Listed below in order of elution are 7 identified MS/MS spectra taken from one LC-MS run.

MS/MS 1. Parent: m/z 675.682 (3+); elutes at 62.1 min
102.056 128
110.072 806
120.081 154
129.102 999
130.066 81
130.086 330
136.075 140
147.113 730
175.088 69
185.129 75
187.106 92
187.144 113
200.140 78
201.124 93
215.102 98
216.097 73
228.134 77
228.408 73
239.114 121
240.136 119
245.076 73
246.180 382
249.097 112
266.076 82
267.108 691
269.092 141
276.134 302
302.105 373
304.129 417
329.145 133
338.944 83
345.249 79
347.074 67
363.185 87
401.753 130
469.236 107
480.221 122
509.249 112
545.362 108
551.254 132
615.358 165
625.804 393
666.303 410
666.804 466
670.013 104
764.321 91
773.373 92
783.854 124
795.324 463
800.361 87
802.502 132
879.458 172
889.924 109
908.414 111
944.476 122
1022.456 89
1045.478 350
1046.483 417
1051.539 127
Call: HENVAEDLNAEKESLVVK at M+1 (0.99)
Modified residues: none | Molecular formula: C86H142N24O32 | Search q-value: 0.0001
Peak annotations:
  102.06 imm(E)
  110.07 imm(H)
  129.10 y1-H2O
  130.09 y1-NH3
  147.11 y1
  200.14 int LN-CO
  201.12 int SL
  228.13 int LN
  239.11 a2
  245.08 int ED
  246.18 y2
  249.10 b2-H2O
  267.11 b2
  276.13 b5²⁺
  345.25 y3
  401.75 y7²⁺
  480.22 b4
  545.36 y5
  551.25 b5
  615.36 y11²⁺
  666.80 b12-H2O²⁺
  783.85 b14²⁺
  795.32 b7
  802.50 y7
  879.46 y16²⁺
  889.92 b16²⁺
  908.41 b8
  1022.46 b9

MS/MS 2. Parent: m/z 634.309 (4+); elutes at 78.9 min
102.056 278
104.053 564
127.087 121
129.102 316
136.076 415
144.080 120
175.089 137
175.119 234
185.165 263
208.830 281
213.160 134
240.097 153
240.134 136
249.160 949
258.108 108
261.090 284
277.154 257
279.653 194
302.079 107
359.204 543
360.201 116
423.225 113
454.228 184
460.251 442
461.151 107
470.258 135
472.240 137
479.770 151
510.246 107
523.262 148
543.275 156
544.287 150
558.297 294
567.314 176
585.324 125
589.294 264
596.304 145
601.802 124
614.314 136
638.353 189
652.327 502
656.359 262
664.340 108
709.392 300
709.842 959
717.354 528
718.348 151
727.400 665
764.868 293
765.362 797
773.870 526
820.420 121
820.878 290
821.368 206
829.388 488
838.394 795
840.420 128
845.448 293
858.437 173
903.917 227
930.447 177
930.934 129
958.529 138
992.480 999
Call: EKDVIAAMEQDTDELKQETPSR at M+1 (0.99)
Modified residues: none | Molecular formula: C104H173N29O42S | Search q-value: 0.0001
Peak annotations:
  102.06 a1
  104.05 imm(M)
  175.12 y1
  185.17 int VI-CO
  213.16 int VI
  240.10 int EQ-H2O
  240.13 b2-H2O
  258.11 int EQ
  261.09 int ME
  359.20 y3
  423.23 y7²⁺
  454.23 b4-H2O
  460.25 y4
  461.15 int DTDE
  472.24 b4
  479.77 y8²⁺
  544.29 y9²⁺
  567.31 b5-H2O
  585.32 b5
  589.29 y5
  601.80 y10²⁺
  638.35 b6-H2O
  652.33 y11²⁺
  656.36 b6
  709.39 b7-H2O
  709.84 y12²⁺
  717.35 y6
  727.40 b7
  764.87 y13-H2O²⁺
  765.36 y13-NH3²⁺
  773.87 y13²⁺
  829.39 y14-H2O²⁺
  838.39 y14²⁺
  840.42 b8-H2O
  845.45 y7
  858.44 b8
  903.92 y15²⁺
  958.53 y8

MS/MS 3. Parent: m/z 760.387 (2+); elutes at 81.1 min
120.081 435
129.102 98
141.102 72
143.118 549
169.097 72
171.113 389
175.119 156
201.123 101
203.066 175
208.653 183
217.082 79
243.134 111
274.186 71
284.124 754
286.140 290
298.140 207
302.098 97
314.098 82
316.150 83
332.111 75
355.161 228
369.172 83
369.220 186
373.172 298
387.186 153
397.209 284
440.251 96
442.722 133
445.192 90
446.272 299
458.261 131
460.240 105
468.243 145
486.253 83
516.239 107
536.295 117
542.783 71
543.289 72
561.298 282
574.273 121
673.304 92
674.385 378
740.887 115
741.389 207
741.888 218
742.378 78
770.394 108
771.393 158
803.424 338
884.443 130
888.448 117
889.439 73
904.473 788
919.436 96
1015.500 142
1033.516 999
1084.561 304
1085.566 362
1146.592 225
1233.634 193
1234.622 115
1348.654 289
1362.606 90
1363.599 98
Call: AVDSLETEIDTAVR at M+1 (0.99)
Modified residues: none | Molecular formula: C63H107N17O26 | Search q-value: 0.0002
Peak annotations:
  143.12 a2
  171.11 b2
  175.12 y1
  201.12 int SL
  203.07 int DS
  217.08 int DT
  243.13 int LE
  274.19 y2
  286.14 b3
  298.14 int DSL-H2O
  316.15 int DSL
  355.16 b4-H2O
  373.17 b4
  387.19 int DTAV
  445.19 int DSLE
  446.27 y4
  458.26 a5
  468.24 b5-H2O
  486.25 b5
  543.29 y5-H2O
  561.30 y5
  674.39 y6
  803.42 y7
  904.47 y8
  1015.50 y9-H2O
  1033.52 y9
  1146.59 y10
  1233.63 y11
  1348.65 y12

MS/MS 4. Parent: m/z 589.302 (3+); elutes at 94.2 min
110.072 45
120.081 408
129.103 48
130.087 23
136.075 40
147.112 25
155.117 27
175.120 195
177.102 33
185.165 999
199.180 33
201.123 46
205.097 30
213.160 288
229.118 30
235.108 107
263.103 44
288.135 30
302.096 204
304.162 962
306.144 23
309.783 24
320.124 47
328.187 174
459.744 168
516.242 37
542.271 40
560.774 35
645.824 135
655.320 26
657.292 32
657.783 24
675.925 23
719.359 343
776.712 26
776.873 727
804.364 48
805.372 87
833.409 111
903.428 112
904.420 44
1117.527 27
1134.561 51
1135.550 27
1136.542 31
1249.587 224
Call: VIDFGLSDFVRPDER at M+1 (0.99)
Modified residues: none | Molecular formula: C79H121N21O25 | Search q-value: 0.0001
Peak annotations:
  120.08 imm(F)
  175.12 y1
  177.10 int FG-CO
  185.17 a2
  201.12 int LS
  205.10 int FG
  213.16 b2
  229.12 int ID
  235.11 int DF-CO
  263.10 int DF
  304.16 y2
  320.12 int DFG
  328.19 b3
  459.74 y7²⁺
  516.24 y4
  560.77 y9²⁺
  645.82 y11²⁺
  655.32 y5-NH3
  719.36 y12²⁺
  776.87 y13²⁺
  833.41 y14²⁺

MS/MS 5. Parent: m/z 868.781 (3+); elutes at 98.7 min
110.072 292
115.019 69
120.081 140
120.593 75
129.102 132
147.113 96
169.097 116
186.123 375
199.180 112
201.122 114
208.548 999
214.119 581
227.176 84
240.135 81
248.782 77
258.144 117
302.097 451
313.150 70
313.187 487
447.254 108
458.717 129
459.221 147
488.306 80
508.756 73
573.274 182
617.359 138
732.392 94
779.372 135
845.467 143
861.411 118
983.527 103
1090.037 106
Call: NVVLSIDTDKTSEEDLLN(+0.98)AVTQAK (0.90)
Modified residues: deamidation on N18 | Molecular formula: C110H186N28O44 | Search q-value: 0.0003
Peak annotations:
  129.10 y1-H2O
  147.11 y1
  186.12 a2
  201.12 y2-NH3
  214.12 b2
  313.19 b3
  447.25 y4
  617.36 y6
  732.39 y7
  845.47 y8
  1090.04 y20²⁺

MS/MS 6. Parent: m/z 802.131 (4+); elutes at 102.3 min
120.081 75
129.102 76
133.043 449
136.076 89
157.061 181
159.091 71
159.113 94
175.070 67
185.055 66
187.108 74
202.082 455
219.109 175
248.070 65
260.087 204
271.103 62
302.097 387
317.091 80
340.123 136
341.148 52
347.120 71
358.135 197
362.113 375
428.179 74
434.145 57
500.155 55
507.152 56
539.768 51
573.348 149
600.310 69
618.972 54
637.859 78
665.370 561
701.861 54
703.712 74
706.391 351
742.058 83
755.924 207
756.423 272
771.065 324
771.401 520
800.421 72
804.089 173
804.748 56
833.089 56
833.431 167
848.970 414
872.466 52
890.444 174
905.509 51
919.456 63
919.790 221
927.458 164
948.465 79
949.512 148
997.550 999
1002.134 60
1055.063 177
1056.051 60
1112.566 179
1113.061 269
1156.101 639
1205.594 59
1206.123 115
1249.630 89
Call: SNC(+57.02)SSGDSVSDDPSLWVHETSGLLRPVFR at M+1 (0.99)
Modified residues: carbamidomethylation on C3 | Molecular formula: C136H210N40O48S | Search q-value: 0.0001
Peak annotations:
  120.08 imm(F)
  133.04 imm(C(cam))
  157.06 int SS-H2O
  159.09 imm(W)
  159.11 int SV-CO
  175.07 int SS
  185.06 b2-NH3
  187.11 int SV
  202.08 b2
  248.07 int C(+57.02)S
  260.09 int SGD
  347.12 int SSGD
  362.11 b3
  573.35 y10²⁺
  637.86 y11²⁺
  665.37 y17³⁺
  703.71 y18³⁺
  706.39 y12²⁺
  742.06 y19³⁺
  755.92 y13²⁺
  756.42 y13²⁺+i
  771.07 y20³⁺
  771.40 y20³⁺+i
  804.09 y21³⁺
  833.09 y22³⁺
  833.43 y22³⁺+i
  848.97 y14²⁺
  890.44 y24³⁺
  905.51 y15²⁺
  919.46 y25³⁺
  919.79 y25³⁺+i
  948.47 y26³⁺
  997.55 y17²⁺
  1055.06 y18²⁺
  1112.57 y19²⁺
  1113.06 y19²⁺+i
  1156.10 y20²⁺

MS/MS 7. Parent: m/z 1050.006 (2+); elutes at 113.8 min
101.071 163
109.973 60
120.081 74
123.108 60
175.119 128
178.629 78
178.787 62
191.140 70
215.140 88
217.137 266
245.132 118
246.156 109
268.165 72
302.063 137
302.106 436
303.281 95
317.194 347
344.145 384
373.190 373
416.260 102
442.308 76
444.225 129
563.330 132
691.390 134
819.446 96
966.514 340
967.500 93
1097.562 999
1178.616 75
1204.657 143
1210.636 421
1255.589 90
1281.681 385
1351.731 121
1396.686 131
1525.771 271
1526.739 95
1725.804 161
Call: MLQAEEDAIMFQQFVAAR at M+1 (0.99)
Modified residues: none | Molecular formula: C92H144N24O28S2 | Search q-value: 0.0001
Peak annotations:
  101.07 imm(Q)
  120.08 imm(F)
  175.12 y1
  217.14 a2
  245.13 b2
  246.16 y2
  317.19 y3
  373.19 b3
  416.26 y4
  444.23 b4
  563.33 y5
  691.39 y6
  819.45 y7
  966.51 y8
  1097.56 y9
  1210.64 y10
  1281.68 y11
  1396.69 y12
  1725.80 y15

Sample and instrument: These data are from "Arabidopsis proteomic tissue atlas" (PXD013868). Species sampled: Arabidopsis thaliana. Recorded for this sample: strain: Columbia-0; genotype: wild type. Proteins were digested with trypsin. Fragment spectra were generated by HCD and measured on Q Exactive HF.